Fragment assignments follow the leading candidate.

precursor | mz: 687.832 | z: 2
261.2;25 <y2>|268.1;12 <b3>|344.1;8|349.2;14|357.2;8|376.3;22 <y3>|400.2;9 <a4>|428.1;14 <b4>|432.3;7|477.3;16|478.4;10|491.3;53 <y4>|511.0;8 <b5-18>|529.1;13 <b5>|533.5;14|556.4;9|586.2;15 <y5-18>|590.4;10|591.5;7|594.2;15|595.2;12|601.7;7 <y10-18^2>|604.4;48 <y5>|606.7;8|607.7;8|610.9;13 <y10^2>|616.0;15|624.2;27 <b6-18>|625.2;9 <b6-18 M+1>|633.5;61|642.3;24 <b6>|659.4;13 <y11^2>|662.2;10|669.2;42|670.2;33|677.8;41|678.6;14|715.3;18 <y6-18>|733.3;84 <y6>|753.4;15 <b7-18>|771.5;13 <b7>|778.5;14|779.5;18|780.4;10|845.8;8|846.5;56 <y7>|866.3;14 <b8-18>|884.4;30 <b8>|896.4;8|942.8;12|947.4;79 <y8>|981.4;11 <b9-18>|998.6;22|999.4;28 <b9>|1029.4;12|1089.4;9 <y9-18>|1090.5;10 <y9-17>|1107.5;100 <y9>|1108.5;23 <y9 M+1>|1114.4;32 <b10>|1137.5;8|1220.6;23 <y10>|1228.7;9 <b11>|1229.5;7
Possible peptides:
- GPIC(cam)TIELDDNK (prob. 99%)
Formula: C57H95N15O22S
Share of listed intensity explained: 64%

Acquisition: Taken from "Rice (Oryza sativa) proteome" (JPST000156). Species: Oryza sativa. Sample conditions: material: undifferentiated cultured cells; extract: tryptic digest. Protein cleavage by trypsin. Spectrometer: LTQ Orbitrap. The fragment scans are low resolution (about ±0.5 m/z).